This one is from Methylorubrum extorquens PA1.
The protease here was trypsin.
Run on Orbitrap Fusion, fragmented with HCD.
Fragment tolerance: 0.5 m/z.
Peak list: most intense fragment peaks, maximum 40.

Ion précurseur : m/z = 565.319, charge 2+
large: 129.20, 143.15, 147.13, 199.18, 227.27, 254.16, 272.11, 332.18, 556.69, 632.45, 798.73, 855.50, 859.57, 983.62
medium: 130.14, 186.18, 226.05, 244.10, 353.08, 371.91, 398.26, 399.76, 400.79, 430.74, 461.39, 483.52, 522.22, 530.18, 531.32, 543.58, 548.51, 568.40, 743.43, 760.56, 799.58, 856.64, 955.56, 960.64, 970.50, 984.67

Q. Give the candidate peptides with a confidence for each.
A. AGLRGLTEGQK
Confidence: secure, 99%
Alternatives: nothing close

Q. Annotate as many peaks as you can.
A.
147.13,y1
332.18,y3
461.39,y4
530.18,y10++
129.20,b2
398.26,b4
568.40,b6
798.73,b8
855.50,b9
983.62,b10
556.69,precursor-H2O++
799.58,b8 isotope
856.64,b9 isotope
984.67,b10 isotope